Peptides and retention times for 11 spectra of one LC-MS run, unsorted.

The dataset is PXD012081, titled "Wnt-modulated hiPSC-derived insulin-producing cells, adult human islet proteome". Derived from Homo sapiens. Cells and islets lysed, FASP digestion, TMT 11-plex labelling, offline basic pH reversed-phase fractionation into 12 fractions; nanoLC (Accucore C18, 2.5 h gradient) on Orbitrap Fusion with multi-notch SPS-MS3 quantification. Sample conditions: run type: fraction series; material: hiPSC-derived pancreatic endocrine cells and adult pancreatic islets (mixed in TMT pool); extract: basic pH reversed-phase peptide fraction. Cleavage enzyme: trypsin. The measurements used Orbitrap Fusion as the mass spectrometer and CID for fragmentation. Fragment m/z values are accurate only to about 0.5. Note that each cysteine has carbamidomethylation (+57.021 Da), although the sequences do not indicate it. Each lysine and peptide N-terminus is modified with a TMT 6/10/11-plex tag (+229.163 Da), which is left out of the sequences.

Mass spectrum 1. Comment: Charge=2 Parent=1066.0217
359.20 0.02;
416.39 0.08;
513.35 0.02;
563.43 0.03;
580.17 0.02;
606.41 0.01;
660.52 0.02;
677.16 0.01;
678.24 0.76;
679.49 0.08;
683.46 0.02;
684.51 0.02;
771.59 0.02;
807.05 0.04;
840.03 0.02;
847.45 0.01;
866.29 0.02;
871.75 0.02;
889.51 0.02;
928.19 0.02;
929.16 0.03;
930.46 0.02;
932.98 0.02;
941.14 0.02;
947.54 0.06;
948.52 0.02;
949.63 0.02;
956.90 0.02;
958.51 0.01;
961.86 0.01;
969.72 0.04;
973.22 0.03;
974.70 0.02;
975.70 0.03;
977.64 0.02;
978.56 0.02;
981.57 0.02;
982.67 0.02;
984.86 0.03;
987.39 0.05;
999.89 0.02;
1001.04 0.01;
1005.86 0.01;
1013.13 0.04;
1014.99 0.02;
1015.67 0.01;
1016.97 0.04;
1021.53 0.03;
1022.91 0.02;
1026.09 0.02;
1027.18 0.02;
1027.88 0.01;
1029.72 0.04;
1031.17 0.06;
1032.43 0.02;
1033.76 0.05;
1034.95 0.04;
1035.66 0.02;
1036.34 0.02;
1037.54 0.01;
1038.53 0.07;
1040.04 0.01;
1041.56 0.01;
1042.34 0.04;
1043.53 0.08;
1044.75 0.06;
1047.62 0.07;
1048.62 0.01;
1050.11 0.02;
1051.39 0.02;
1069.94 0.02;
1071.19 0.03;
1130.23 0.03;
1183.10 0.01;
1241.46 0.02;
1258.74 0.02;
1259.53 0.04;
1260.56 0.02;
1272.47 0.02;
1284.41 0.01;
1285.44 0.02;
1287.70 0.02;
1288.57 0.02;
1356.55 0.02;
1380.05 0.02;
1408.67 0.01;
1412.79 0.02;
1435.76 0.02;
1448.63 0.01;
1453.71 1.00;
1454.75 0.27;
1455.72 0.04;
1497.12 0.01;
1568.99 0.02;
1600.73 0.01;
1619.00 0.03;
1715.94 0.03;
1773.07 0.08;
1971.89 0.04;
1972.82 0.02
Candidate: ADFDPPEVACTSVPSGPR - 0.98
Interpreted peaks: {"y14": 1453.71, "b4": 678.24, "y14+i": 1454.75, "y12": 1259.53, "b3": 563.43, "y14-H2O": 1435.76, "y13": 1356.55, "y12+i": 1260.56}
Retention time: 100.1 min

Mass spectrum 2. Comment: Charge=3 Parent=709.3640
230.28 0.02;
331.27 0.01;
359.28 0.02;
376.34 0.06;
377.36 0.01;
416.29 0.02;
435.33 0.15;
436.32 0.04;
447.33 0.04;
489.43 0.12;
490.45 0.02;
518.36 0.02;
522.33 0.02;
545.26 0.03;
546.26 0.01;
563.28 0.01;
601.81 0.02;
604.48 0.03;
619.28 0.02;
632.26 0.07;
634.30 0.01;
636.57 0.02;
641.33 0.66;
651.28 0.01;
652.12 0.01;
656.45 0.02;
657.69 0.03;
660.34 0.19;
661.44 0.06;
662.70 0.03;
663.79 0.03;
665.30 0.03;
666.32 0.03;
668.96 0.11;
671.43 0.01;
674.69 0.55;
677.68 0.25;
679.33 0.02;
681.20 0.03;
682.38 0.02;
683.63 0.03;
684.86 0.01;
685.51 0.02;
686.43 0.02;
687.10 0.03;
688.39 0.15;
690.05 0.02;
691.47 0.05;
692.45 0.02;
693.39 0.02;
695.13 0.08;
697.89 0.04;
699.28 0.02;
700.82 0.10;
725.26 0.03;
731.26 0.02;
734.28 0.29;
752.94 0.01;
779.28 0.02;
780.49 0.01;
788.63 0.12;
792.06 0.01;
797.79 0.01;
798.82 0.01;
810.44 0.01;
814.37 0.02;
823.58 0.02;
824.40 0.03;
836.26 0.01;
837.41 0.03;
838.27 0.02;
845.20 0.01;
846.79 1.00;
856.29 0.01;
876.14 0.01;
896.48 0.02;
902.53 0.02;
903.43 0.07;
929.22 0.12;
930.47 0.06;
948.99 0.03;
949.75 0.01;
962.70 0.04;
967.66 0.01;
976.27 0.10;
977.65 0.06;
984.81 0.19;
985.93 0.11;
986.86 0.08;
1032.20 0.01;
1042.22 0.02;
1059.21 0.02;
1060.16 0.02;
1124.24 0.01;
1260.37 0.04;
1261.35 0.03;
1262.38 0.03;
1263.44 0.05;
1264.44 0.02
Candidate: GEEDADGSKTQDLFR - 0.99
Interpreted peaks: {"b12^2": 846.79, "y9^2": 641.33, "b9^2": 674.69, "y11^2": 734.28, "b4": 660.34, "y3": 435.33, "b14^2": 976.27, "b7": 903.43, "y3+i": 436.32, "b3": 545.26, "b3+i": 546.26}
Retention time: 54.8 min

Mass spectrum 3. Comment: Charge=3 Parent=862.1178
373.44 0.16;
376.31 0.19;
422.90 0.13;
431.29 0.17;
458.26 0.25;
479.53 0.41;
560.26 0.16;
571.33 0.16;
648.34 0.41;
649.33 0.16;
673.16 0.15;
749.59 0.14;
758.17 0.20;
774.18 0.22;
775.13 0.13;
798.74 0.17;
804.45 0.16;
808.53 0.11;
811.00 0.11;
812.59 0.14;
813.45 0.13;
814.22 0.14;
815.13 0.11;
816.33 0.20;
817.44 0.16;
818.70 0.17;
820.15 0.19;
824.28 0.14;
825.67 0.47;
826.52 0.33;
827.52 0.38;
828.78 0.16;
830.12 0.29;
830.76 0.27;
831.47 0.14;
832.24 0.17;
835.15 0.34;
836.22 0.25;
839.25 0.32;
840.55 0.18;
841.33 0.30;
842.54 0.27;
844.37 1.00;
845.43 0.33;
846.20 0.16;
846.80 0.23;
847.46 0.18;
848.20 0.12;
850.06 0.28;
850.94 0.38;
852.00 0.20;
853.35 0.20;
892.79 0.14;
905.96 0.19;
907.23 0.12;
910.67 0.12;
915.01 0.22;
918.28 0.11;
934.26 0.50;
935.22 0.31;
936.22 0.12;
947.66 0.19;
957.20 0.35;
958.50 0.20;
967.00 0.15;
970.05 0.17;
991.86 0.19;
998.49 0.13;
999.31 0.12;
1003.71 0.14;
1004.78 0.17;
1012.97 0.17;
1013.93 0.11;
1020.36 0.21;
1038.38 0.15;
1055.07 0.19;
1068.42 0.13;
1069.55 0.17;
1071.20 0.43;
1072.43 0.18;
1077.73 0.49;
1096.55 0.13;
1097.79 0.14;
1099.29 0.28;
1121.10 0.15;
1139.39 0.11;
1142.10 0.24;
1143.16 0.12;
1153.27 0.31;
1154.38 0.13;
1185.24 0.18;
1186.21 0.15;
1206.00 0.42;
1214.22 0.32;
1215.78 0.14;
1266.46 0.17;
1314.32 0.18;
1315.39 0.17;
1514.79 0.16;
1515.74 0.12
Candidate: ASPYPVILSLENHCTLEQQR - 0.99
Interpreted peaks: {"b6": 844.37, "y7": 934.26, "b17^2": 1077.73, "b13^2": 825.67, "y8": 1071.20, "b19^2": 1206.00, "b4": 648.34, "b7": 957.20, "b6+i": 845.43, "y7+i": 935.22, "y6": 774.18, "b14^2": 905.96, "y9": 1185.24, "y10": 1314.32, "y10+i": 1315.39, "b16^2": 1012.97, "y4": 560.26, "b4+i": 649.33, "y5": 673.16, "y9+i": 1186.21, "y13^2": 814.22, "y6+i": 775.13}
Retention time: 139.0 min

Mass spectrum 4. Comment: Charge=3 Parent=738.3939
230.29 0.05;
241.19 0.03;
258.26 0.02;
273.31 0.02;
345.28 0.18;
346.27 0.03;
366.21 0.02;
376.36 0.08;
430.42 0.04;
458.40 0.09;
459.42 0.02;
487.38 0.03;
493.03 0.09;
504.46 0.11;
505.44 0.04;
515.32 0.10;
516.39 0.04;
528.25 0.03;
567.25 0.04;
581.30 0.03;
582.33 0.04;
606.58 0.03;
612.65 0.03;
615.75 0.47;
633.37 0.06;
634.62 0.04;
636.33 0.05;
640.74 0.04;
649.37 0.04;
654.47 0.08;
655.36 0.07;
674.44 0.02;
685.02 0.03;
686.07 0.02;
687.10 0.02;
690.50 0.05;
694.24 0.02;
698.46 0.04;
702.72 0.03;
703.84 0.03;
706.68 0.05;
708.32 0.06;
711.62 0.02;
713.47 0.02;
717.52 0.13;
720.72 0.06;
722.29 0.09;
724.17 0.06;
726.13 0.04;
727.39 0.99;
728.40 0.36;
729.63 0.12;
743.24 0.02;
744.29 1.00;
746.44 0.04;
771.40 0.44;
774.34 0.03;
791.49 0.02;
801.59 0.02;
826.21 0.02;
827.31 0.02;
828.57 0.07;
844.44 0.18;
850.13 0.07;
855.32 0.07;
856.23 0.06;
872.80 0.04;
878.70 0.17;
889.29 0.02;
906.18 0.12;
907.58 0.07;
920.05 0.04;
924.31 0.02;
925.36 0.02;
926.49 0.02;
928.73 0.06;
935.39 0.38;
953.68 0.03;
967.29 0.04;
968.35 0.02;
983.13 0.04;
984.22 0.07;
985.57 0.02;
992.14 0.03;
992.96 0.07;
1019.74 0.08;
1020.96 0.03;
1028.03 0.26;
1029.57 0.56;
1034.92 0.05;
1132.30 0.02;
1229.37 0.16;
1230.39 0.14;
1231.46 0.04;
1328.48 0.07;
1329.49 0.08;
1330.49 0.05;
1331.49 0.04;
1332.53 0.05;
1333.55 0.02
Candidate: DLGPDTRPPECIEQK - 0.99
Interpreted peaks: {"y10^2": 744.29, "b5": 727.39, "y8^2": 615.75, "y14^2": 935.39, "b5+i": 728.40, "b1": 345.28, "y13^2": 878.70, "y2": 504.46, "b3": 515.32, "b2": 458.40, "b7^2": 493.03, "y1": 376.36, "y12^2": 850.13, "b6": 828.57, "y3": 633.37, "y4": 746.44, "b3+i": 516.39, "a2": 430.42, "y2+i": 505.44, "y11^2": 801.59, "b2+i": 459.42}
Retention time: 63.9 min

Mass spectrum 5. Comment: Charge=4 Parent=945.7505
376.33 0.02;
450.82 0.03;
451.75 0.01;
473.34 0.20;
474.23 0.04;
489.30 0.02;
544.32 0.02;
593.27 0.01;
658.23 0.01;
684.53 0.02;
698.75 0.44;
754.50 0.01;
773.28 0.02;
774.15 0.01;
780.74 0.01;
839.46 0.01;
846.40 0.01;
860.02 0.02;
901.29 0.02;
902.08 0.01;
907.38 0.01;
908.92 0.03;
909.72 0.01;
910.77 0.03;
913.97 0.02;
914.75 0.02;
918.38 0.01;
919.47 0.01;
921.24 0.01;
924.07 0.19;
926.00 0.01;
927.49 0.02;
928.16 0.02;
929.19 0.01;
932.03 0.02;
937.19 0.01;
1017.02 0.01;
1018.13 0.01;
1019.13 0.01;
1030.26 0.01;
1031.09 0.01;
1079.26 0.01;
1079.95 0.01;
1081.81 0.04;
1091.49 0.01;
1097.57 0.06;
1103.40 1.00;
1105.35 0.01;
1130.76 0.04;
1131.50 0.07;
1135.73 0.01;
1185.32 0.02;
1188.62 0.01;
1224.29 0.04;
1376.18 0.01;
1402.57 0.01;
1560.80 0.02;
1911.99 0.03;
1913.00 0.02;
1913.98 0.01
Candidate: SILKPSTPIPPQEGEEVGESSEEQDNAPK - 0.99
Interpreted peaks: {"b27^3": 1103.40, "b9^2": 698.75, "y2": 473.34, "b13^2": 924.07, "b17^2": 1131.50, "b19^2": 1224.29, "b16^2": 1081.81, "y2+i": 474.23, "b4^2": 450.82, "y5": 773.28, "y1": 376.33, "y3": 544.32, "y5+i": 774.15}
Retention time: 109.6 min

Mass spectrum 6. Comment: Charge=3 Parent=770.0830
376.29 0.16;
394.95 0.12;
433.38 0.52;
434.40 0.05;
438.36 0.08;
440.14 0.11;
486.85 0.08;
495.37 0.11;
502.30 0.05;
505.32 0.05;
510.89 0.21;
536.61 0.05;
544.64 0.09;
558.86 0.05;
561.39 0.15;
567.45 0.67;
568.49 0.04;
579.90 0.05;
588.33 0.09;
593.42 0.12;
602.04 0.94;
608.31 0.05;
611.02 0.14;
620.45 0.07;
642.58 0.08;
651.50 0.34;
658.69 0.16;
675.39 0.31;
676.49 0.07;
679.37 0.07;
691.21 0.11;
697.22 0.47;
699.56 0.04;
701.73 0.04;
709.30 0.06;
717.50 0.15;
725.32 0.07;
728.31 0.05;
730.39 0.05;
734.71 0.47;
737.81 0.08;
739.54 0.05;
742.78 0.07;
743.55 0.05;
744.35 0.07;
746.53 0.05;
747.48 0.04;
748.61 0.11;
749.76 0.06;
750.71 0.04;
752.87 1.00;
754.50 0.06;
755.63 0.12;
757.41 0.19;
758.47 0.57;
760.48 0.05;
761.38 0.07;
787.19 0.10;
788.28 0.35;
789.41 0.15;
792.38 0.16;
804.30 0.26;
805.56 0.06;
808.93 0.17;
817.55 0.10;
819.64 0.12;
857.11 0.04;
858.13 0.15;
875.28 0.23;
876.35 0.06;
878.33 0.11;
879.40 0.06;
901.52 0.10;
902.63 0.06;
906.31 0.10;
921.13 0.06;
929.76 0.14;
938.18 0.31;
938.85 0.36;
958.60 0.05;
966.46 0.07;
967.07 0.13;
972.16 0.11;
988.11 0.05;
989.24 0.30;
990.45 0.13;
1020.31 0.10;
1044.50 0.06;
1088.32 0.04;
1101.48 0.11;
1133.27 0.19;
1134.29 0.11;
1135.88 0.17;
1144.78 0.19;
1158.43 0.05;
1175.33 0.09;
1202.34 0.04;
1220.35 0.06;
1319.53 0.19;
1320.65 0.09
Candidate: TYNALNNLSVNAENQGK - 0.99
Interpreted peaks: {"b12^2": 752.87, "b8^2": 567.45, "y12^2": 758.47, "y2": 433.38, "b15^2": 938.85, "b10-H2O^2": 651.50, "y4": 675.39, "y7 or y16^2": 989.24, "y5": 804.30, "y6": 875.28, "b10": 1319.53, "y1": 376.29, "b5": 792.38, "y3": 561.39, "b11^2": 717.50, "b9^2": 611.02, "b16^2": 967.07, "a6": 878.33, "y7^2": 495.37, "b7": 1020.31, "y5-NH3": 787.19, "b13^2": 817.55, "b6": 906.31, "b10+i": 1320.65, "y9": 1175.33, "y8^2": 544.64, "y9^2": 588.33, "b4": 679.37, "y4+i": 676.49, "y6+i": 876.35, "y2+i": 434.40, "b3": 608.31, "y11^2": 701.73, "y8": 1088.32}
Retention time: 88.8 min

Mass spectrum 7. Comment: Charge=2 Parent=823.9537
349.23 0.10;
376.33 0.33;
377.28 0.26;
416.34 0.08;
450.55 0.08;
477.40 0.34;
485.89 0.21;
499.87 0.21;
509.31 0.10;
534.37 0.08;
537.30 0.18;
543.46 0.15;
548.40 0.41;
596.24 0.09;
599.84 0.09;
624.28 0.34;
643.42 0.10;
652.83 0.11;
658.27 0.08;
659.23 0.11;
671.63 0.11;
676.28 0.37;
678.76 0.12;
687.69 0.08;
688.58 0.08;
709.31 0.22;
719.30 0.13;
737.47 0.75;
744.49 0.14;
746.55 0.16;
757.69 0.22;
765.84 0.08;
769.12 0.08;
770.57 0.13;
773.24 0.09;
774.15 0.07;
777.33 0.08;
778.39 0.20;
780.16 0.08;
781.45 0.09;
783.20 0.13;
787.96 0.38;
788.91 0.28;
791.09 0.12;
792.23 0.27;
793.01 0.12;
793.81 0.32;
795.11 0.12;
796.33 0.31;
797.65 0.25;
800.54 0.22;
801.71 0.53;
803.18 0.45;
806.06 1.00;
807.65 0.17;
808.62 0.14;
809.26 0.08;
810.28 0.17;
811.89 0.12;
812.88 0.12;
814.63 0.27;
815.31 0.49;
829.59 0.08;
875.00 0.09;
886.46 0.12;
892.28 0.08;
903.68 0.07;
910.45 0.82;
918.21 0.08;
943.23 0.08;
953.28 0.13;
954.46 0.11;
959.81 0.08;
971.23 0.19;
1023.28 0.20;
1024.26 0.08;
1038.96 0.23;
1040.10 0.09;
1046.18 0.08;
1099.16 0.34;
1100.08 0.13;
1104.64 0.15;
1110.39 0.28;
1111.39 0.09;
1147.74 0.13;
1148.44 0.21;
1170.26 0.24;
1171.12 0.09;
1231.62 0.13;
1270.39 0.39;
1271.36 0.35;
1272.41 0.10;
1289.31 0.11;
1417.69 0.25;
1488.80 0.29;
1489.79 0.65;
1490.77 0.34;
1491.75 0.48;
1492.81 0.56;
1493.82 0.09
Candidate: FCSLSFQATK - 0.99
Interpreted peaks: {"y6": 910.45, "b4": 737.47, "precursor-H2O^2": 815.31, "y3": 548.40, "y9": 1270.39, "y4": 676.28, "y9+i": 1271.36, "y2": 477.40, "b3": 624.28, "y1": 376.33, "y8": 1110.39, "a4": 709.31, "b6": 971.23, "b2": 537.30, "b4-H2O": 719.30, "y4-NH3": 659.23, "a1": 349.23, "a2": 509.31, "a3": 596.24, "y8+i": 1111.39}
Retention time: 110.9 min

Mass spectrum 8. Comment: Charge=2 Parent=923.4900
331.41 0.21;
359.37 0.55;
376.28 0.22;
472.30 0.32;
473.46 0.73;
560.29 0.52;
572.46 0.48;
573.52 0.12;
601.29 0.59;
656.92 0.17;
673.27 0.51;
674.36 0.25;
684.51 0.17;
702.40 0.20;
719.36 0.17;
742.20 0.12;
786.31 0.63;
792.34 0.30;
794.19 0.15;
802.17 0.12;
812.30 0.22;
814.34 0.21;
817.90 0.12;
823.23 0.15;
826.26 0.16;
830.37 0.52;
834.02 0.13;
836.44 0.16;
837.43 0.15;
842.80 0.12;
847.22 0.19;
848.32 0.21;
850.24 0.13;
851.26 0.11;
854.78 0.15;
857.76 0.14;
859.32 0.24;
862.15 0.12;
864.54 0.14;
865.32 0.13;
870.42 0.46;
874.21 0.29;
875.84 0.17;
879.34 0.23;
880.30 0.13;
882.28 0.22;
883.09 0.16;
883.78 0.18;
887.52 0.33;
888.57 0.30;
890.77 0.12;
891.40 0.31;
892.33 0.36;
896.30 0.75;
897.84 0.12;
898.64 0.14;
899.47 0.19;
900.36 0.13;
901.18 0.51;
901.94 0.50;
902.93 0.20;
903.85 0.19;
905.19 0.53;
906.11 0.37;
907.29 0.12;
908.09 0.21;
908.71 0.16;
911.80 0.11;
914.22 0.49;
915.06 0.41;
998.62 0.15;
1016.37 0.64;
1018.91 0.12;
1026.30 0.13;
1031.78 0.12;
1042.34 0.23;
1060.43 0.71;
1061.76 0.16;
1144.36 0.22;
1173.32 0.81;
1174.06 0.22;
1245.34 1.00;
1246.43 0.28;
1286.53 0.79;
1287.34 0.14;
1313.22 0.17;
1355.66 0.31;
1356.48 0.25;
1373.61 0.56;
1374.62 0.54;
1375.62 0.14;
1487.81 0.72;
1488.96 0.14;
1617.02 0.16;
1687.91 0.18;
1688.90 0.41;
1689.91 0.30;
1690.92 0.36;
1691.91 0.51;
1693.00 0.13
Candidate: EIETQTELLSPGSGR - 0.99
Interpreted peaks: {"y12": 1245.34, "b9": 1286.53, "y14": 1487.81, "b7": 1060.43, "y10": 1016.37, "y8": 786.31, "b3": 601.29, "b10": 1373.61, "y13": 1374.62, "b5": 830.37, "y6": 560.29, "y7": 673.27, "precursor-H2O^2": 914.22, "b2": 472.30, "b10-H2O": 1355.66, "y12+i": 1246.43, "b10-H2O+i": 1356.48, "b7-H2O": 1042.34, "b5-H2O": 812.30, "y4": 376.28, "y11": 1144.36, "b4": 702.40, "y14+i": 1488.96, "b9+i": 1287.34, "y13+i": 1375.62}
Retention time: 75.5 min

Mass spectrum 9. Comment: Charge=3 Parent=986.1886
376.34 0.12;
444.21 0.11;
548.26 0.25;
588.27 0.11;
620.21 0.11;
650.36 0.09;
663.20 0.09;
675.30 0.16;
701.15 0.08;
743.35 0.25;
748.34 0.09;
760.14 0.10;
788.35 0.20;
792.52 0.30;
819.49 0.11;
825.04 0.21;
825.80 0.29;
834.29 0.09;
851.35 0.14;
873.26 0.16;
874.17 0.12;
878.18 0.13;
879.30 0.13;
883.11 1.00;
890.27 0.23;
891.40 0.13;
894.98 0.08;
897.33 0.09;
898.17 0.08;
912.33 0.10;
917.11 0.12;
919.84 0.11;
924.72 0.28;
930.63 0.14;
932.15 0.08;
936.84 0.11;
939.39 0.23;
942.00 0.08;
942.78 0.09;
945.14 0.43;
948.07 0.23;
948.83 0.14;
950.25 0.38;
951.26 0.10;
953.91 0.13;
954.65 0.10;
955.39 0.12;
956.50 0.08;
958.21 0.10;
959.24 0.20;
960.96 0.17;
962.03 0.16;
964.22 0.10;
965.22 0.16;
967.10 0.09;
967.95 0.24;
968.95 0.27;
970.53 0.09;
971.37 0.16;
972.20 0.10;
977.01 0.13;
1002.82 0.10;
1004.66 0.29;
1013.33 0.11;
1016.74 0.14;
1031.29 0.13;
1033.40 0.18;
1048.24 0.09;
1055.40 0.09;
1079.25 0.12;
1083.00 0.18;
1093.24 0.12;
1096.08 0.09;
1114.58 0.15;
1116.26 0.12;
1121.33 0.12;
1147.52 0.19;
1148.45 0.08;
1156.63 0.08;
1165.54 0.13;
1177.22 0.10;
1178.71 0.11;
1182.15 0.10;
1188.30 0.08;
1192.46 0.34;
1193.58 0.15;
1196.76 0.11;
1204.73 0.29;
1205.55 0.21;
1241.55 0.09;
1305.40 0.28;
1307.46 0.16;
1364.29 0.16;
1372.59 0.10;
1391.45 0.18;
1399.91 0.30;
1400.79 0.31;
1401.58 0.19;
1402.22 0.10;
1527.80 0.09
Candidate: VQYEEVAEKDDLMGVEDTAK - 0.99
Interpreted peaks: {"b11^2": 883.11, "y9": 1192.46, "y5": 792.52, "y3": 548.26, "y12^2": 890.27, "b12^2": 939.39, "b16^2": 1147.52, "b14^2": 1033.40, "b15^2": 1083.00, "y10": 1307.46, "y9+i": 1193.58, "y1": 376.34, "y8": 1079.25, "b3": 620.21, "y4": 663.20}
Retention time: 129.7 min

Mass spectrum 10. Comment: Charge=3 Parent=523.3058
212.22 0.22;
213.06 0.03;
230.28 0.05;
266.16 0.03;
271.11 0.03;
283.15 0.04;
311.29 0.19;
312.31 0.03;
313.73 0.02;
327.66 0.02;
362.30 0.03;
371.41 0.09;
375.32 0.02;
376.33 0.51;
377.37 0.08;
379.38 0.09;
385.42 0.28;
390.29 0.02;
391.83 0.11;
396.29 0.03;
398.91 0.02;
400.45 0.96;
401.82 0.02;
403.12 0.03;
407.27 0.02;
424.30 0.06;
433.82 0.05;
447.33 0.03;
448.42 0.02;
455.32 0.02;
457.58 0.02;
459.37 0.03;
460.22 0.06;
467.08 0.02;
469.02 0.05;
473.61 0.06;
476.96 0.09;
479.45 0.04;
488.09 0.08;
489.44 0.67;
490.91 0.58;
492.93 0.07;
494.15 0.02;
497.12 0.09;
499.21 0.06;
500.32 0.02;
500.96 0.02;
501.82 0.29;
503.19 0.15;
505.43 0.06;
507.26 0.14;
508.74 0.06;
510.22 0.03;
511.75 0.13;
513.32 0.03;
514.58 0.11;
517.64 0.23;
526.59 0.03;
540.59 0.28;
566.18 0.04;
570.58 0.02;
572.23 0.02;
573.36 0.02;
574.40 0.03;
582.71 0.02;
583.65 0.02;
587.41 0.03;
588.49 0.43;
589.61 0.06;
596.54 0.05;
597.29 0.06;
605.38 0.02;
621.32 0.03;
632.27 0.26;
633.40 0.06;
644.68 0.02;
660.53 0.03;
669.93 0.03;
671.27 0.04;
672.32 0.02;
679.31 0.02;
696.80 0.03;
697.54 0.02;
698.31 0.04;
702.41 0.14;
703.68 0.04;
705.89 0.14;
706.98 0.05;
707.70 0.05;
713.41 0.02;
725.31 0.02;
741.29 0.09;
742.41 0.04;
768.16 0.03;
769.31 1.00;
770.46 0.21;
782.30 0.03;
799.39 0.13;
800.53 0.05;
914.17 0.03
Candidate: CLEHPNVLK - 0.99
Interpreted peaks: {"b4": 769.31, "y5^2": 400.45, "y2": 489.44, "b6^2": 490.91, "y1": 376.33, "y3": 588.49, "b4^2": 385.42, "b7^2": 540.59, "b3": 632.27, "precursor-H2O^3": 517.64, "b4+i": 770.46, "b2": 503.19, "y4": 702.41, "y5": 799.39, "y1+i": 377.37, "b3+i": 633.40, "y3+i": 589.61, "y5+i": 800.53, "b1": 390.29}
Retention time: 54.5 min

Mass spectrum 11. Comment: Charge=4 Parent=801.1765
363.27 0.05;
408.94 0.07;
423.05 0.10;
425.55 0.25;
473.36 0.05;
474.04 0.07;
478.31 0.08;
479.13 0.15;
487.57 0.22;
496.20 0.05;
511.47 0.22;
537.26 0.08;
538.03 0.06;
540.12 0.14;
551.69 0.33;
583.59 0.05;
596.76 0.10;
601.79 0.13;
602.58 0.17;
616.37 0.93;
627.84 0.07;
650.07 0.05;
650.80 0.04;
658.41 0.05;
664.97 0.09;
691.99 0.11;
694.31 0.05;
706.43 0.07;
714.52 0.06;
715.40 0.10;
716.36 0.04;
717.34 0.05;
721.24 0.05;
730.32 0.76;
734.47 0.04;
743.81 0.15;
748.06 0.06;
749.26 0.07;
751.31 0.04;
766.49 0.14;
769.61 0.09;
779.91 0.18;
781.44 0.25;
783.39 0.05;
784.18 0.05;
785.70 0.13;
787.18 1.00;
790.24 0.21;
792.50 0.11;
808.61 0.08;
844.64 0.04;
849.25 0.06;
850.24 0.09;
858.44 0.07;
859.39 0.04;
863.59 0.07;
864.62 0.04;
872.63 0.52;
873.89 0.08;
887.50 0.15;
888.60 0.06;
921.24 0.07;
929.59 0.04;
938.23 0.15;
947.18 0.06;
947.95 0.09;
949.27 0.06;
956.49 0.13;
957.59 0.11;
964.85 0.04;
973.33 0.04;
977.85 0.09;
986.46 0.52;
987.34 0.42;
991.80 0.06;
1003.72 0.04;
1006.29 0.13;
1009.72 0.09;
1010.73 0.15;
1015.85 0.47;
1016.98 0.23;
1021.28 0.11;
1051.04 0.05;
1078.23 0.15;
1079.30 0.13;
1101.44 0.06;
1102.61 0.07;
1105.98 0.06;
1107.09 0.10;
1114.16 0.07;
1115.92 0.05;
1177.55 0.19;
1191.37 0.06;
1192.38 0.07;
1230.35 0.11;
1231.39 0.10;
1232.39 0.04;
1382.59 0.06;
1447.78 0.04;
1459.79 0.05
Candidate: KQEEQEPTGEEPAVLGGDKESTR - 0.99
Interpreted peaks: {"y20^3": 787.18, "y12^2": 730.32, "b11^2 or y22^3": 872.63, "y17^2": 986.46, "b5^2": 551.69, "b4^2": 487.57, "y7^2": 511.47, "b18^2": 1177.55, "y19^3 or b9^2": 743.81, "y15^2": 887.50, "y16^2": 938.23, "y8^2": 540.12, "b13^2 or b4-NH3": 956.49, "b14^2": 1006.29, "b2": 715.40, "b3^2": 423.05, "y3": 363.27, "y18^2": 1051.04, "b2+i": 716.36, "b3": 844.64}
Retention time: 50.9 min